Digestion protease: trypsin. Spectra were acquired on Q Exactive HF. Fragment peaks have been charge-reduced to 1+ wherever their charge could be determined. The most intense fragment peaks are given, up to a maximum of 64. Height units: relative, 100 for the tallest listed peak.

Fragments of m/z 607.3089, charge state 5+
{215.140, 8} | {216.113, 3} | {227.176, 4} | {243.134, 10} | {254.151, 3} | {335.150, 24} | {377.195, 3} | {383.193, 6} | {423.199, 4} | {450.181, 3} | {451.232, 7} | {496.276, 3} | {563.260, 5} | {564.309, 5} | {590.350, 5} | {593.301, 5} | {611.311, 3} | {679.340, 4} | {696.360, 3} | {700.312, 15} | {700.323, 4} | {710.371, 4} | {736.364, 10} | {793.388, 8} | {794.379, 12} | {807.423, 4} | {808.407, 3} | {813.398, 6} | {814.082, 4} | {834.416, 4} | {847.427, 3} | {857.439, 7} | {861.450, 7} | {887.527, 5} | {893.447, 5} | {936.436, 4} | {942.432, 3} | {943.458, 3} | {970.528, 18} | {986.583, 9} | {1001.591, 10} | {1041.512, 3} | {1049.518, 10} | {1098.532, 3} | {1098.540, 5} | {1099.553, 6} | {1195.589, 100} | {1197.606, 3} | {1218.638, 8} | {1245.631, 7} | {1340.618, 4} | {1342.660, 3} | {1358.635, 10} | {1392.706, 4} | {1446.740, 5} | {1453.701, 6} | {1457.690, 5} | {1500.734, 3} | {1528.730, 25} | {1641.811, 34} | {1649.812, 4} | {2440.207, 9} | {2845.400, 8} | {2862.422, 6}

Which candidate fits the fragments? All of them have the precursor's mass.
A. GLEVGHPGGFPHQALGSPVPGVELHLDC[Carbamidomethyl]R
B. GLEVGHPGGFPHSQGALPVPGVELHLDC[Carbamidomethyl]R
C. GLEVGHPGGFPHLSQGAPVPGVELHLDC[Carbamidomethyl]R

Selected: B, GLEVGHPGGFPHSQGALPVPGVELHLDC[Carbamidomethyl]R. In terms of matched b and y ions, the counts are 15 for A, 17 for B and 15 for C.

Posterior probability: 0.99
Ions assigned: 1195.589 [y10], 1641.811 [b17], 1528.730 [b16], 335.150 [y2], 243.134 [LE internal], 2440.207 [y23], 2845.400 [y27-NH3], 215.140 [LE-CO internal], 2862.422 [y27], 383.193 [PGVE internal], 813.398 [y6], 593.301 [b6], 563.260 [y4], 1457.690 [b15], 423.199 [EVGH internal], 700.323 [y5], 814.082 [y23+++], 496.276 [PGVEL internal], 942.432 [y7], 1041.512 [y8], 254.151 [VPG internal], 808.407 [y15-NH3++], 1098.532 [y9], 696.360 [y12++], 1500.734 [a16], 450.181 [y3]